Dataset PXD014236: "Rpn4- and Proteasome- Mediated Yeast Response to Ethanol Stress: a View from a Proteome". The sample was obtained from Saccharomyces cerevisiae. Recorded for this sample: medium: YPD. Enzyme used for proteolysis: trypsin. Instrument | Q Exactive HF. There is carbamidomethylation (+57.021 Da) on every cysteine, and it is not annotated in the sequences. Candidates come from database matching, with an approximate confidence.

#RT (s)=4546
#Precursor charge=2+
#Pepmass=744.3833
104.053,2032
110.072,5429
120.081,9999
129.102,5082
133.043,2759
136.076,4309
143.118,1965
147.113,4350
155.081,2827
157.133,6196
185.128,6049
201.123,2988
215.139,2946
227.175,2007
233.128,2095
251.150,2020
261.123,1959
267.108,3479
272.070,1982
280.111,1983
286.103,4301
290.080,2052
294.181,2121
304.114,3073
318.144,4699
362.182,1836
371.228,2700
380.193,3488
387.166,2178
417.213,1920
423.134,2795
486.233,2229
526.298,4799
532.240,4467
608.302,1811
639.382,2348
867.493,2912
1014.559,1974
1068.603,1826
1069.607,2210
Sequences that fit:
* LAECFDILHELK (confidence 99%)
Theoretical neutral mass: 1486.7490 Da | Precursor error: +2.0 ppm | Matched intensity: 49% | Bond coverage: 6 of 11 | Source protein: Cu(2+) suppressing and bleomycin sensitive protein 1 (CUB1, Q08977) | Peptide ends: one end was not made by the enzyme | Order not fixed by the main ion series: L1-A2, E3-C4, D6-I7, H9-L11
Fragment ions:
- 110.072: imm H
- 120.081: imm F
- 129.102: y1-H2O
- 133.043: imm C(cam)
- 147.113: y1
- 157.133: a2
- 185.128: b2
- 362.182: LHE-H2O internal
- 371.228: y3-H2O
- 380.193: LHE internal
- 423.134: CFD internal
- 526.298: y4
- 639.382: y5
- 867.493: y7
- 1014.559: y8